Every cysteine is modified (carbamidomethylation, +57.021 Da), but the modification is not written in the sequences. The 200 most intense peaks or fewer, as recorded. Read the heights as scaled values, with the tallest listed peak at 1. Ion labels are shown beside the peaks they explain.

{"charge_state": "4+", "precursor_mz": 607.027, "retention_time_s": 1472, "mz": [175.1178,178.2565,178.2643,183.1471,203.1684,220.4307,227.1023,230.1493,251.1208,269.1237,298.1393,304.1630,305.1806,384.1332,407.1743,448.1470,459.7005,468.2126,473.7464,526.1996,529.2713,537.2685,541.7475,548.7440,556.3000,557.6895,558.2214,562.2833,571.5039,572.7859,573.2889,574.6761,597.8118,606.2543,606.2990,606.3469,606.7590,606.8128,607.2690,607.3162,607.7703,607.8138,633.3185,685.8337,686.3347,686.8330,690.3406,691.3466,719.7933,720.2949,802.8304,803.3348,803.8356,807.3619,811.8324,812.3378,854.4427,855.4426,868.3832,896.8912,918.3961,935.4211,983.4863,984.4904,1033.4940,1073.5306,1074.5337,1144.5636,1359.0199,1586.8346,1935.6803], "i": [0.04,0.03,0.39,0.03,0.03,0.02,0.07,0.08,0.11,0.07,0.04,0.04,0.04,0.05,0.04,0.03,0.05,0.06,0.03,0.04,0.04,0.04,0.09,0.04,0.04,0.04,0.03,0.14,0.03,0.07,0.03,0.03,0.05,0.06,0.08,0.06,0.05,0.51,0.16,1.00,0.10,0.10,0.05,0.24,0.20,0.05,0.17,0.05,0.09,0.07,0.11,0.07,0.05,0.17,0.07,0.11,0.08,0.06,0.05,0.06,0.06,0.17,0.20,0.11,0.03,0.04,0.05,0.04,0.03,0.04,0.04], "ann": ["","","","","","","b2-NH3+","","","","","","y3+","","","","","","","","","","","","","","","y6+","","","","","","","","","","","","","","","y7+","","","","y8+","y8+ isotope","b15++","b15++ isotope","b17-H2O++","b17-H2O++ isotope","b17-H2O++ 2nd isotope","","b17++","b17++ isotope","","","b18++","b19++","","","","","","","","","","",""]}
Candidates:
#1 KDEGEGAAGAGDHQDPSLGAGEAASK (low)

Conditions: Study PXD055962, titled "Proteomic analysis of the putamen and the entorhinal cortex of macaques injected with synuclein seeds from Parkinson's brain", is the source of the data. Sample conditions: organism: Papio (baboon). The digesting enzyme was trypsin. The spectra come from Orbitrap Fusion Lumos, and fragmentation was by HCD.